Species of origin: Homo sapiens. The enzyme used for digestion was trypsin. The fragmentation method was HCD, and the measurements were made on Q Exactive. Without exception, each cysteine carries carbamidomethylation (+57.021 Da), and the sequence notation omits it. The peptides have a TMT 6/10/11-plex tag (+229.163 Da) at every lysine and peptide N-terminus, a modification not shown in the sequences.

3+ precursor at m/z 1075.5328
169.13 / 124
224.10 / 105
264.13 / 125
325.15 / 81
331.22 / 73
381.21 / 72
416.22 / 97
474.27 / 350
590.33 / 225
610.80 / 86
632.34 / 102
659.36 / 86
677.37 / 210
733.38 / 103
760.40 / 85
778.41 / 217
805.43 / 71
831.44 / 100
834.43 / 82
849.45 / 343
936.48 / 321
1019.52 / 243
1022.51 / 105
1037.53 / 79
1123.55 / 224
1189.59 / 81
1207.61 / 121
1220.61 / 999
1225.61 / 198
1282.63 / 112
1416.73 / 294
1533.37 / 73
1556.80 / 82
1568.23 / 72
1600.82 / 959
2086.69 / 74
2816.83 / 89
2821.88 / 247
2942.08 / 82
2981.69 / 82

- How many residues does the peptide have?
  Number of residues: 32.

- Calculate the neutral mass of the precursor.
  Multiplying (m/z − 1.00728) by 3 gives a neutral mass of 3223.577 Da.

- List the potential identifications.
  TTSASTASTTSGPGSTPSPVPTTSTTSAPTTR [near certain, 99%]

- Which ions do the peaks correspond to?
  474.27 [y4+]; 632.34 [y6+]; 733.38 [y7+]; 834.43 [y8+]; 1022.51 [y10+]; 1123.55 [y11+]; 1220.61 [y12+]; 610.80 [y12++]; 1416.73 [y14+]; 1600.82 [y16+]; 331.22 [b1+]; 590.33 [b4+]; 677.37 [b5+]; 778.41 [b6+]; 849.45 [b7+]; 936.48 [b8+]; 1037.53 [b9+]; 1225.61 [b11+]; 1282.63 [b12+]; 659.36 [b5-H2O+]; 760.40 [b6-H2O+]; 831.44 [b7-H2O+]; 1019.52 [b9-H2O+]; 1207.61 [b11-H2O+]; 381.21 [int. PSPV]

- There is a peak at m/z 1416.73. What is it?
  What appears at m/z 1416.73 is y14+, namely the last 14 residues (PVPTTSTTSAPTTR), charge 1+.

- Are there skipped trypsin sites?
  Zero.